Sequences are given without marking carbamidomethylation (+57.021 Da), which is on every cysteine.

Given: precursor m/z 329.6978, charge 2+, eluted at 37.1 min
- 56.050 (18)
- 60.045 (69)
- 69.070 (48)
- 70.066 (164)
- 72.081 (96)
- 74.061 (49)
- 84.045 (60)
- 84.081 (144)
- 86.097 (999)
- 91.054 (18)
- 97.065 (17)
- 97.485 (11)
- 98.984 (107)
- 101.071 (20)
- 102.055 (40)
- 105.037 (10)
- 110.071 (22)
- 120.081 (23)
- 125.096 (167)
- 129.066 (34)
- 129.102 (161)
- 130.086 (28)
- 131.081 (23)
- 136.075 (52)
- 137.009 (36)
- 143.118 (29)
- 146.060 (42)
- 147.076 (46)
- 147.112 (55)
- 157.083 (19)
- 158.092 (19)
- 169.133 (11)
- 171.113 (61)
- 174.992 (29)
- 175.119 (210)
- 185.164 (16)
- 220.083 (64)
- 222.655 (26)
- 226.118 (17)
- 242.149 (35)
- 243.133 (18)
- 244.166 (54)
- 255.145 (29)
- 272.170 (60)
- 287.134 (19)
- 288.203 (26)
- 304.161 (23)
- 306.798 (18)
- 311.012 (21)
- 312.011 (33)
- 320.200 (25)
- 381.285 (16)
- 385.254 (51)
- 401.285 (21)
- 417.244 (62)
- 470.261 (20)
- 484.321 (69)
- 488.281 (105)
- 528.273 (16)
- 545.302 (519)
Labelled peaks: immonium V 72.081; immonium K-NH3 84.081; y1-H2O 129.102; y1-NH3 130.086; a2 143.118; y1 147.112; b2 171.113; b3 242.149; y4 417.244; y5 488.281
Putative peptide: VAAVNGK [60%]

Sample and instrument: Organisms in this study: Macaca mulatta and Rattus norvegicus. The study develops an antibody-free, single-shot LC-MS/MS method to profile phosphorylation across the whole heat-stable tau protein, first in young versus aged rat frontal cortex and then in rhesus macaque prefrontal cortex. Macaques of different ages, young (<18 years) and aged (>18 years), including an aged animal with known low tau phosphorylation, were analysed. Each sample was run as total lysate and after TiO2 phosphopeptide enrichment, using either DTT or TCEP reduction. The sample: material: dorsolateral prefrontal cortex; time: 15.5 years of age; age group: young; extract: heat-stable fraction, total lysate (unenriched). The digesting enzyme was trypsin. Mass spectrometer: Q Exactive.